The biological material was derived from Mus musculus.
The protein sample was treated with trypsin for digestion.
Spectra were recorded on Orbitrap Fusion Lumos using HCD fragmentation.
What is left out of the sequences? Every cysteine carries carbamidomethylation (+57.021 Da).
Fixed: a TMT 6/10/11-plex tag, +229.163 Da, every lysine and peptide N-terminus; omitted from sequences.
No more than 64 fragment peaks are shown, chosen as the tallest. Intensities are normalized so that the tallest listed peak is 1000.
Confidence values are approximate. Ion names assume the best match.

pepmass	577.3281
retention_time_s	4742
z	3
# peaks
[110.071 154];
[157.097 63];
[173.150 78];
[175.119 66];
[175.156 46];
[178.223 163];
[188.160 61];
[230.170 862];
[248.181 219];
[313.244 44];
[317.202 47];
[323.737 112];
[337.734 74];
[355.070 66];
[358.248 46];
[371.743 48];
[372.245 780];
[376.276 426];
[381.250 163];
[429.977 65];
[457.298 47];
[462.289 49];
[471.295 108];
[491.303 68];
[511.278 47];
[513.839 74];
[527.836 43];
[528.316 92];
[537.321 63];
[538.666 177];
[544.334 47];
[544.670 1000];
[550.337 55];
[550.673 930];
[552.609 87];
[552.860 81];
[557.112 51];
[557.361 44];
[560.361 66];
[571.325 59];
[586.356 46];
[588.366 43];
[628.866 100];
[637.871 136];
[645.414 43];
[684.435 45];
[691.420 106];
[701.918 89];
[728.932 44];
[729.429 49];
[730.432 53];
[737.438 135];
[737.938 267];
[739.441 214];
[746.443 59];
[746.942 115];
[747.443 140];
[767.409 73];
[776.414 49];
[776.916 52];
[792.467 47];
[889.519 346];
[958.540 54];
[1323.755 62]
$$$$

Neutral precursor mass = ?
1728.962 Da = 3 × (m/z − 1.00728).

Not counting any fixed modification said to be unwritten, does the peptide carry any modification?
Yes, modified as follows: phosphorylation on S3.

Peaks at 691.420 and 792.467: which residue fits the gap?
The spacing of 101.047 matches threonine (T), whose residue mass is 101.048.

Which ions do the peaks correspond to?
230.170 whole tag, 317.202 b1+, 337.734 b2++, 372.245 b3-H3PO4++, 376.276 y1+, 471.295 b5-H3PO4++, 491.303 y2+, 511.278 b5-H2O++, 527.836 b6-H3PO4++, 544.670 p-H3PO4+++, 571.325 p-H2O+++, 628.866 b8-H3PO4++, 691.420 y4+, 792.467 y5+, 889.519 y6+, 958.540 y7-H3PO4+

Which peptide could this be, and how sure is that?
{"SKS(ph)PTISDK": "confident"}

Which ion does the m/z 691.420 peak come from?
The identity of the m/z 691.420 peak is y4+: the last 4 residues (ISDK), charge 1+.

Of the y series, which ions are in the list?
y1, y2, y4, y5 and y6.

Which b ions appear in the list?
b1 and b2.

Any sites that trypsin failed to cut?
Missed sites: 1, after K2.